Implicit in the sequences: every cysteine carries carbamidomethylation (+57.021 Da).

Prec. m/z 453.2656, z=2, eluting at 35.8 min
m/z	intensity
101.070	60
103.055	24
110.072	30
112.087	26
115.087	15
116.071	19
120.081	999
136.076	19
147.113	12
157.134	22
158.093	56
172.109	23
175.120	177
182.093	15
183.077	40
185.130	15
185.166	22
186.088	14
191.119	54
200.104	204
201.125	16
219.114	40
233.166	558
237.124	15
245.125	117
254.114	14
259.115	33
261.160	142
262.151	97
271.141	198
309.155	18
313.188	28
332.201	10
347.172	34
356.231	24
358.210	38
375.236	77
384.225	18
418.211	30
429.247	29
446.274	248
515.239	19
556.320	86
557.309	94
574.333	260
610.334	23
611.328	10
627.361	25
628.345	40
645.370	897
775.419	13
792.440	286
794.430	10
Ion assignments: 175.120 [y1] | 262.151 [y2] | 375.236 [y3] | 446.274 [y4] | 574.333 [y5] | 645.370 [y6] | 792.440 [y7] | 261.160 [b2] | 332.201 [b3] | 158.093 [y1-NH3] | 245.125 [y2-NH3] | 358.210 [y3-NH3] | 429.247 [y4-NH3] | 556.320 [y5-H2O] | 557.309 [y5-NH3] | 628.345 [y6-NH3] | 775.419 [y7-NH3] | 233.166 [a2] | 157.134 [int(AI-CO)] | 172.109 [int(AQ-CO)] | 185.130 [int(AI)] | 191.119 [int(FA-CO)] | 200.104 [int(AQ)] | 201.125 [int(IS)] | 219.114 [int(FA)] | 271.141 [int(AQA)] | 313.188 [int(QAI)] | 347.172 [int(FAQ)] | 384.225 [int(AQAI)] | 418.211 [int(FAQA)] | 101.070 [imm Q] | 112.087 [imm R-NH3] | 120.081 [imm F]
Suggested sequence: LFAQAISR
Assignment confidence: 0.99
Other candidates: none close
PTMs: none
Molecular formula: C41H68N12O11
Calculated mass: 904.5131 Da
Precursor mass error: +4.0 ppm
Source protein: ribose-phosphate diphosphokinase (HMPREF9195_00890, A0AA87NSQ1)
Residues: 381-388
Neutral mass: 904.517 Da
Residues the ladder does not order: none

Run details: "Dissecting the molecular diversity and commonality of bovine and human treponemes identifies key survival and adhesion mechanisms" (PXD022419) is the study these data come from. Sample details: material: cell pellet. Peptides were produced with trypsin as the protease. MS/MS acquired on Q Exactive.